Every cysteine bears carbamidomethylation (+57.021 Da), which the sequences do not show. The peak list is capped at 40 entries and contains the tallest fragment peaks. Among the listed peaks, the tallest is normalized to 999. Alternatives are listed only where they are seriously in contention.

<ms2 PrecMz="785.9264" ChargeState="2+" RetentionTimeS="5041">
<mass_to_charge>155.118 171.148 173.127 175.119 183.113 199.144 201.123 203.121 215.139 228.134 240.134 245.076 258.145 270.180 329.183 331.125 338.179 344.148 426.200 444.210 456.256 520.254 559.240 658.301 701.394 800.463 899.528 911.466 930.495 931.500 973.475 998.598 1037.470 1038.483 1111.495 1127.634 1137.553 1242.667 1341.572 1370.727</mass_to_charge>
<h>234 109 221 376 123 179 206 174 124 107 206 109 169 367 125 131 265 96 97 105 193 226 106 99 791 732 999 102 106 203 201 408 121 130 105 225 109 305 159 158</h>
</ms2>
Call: LSGADEVVVGNEIIR, 0.99
Calculated monoisotopic mass: 1569.8362 Da
Share of listed intensity explained: 65%
Protein match: FAD-dependent pyridine nucleotide-disulphide oxidoreductase (Rmet_3554, Q1LHF0)
Location: 155-169
Species: Cupriavidus metallidurans
Measured neutral mass: 1569.838 Da
Fragment matches: internal VV-CO (171.15) | a2 (173.13) | y1 (175.12) | b2-H2O (183.11) | internal VV (199.14) | b2 (201.12) | b3-H2O (240.13) | internal DE (245.08) | b3 (258.15) | b4 (329.18) | internal SGAD (331.13) | internal DEV (344.15) | b5-H2O (426.20) | b5 (444.21) | y6 (701.39) | y7 (800.46) | y8 (899.53) | y9 (998.60) | y10 (1127.63) | y11 (1242.67) | y13 (1370.73)

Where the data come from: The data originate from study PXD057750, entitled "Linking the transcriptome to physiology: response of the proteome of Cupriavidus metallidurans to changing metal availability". Origin (species): Cupriavidus metallidurans CH34. Sample details: medium: Tris-buffered mineral salt medium with sodium gluconate. Digest: trypsin. MS instrument: Orbitrap Exploris 480 | fragmentation: HCD.